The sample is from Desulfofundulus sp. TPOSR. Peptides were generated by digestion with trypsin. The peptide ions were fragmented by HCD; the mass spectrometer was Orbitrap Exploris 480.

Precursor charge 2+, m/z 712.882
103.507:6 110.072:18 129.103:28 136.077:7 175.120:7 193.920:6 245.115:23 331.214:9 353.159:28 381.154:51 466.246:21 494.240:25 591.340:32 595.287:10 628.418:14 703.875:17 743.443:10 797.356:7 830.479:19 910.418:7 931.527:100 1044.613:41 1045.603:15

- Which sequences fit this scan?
  GGEHITSDLAIGVR
How sure: confident

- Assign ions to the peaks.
  y1 = 175.120, y3 = 331.214, y6 = 628.418, y7 = 743.443, y8 = 830.479, y9 = 931.527, y10 = 1044.613, y11^2+ = 591.340, b4 = 381.154, b5 = 494.240, b6 = 595.287, a4 = 353.159, a5 = 466.246, p-H2O^2+ = 703.875, imm. H = 110.072

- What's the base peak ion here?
  The ion at m/z 931.527 is y9, corresponding to the last 9 residues (TSDLAIGVR), charge 1+.

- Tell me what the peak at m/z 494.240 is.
  m/z 494.240 corresponds to b5, i.e. the first 5 residues (GGEHI), charge 1+.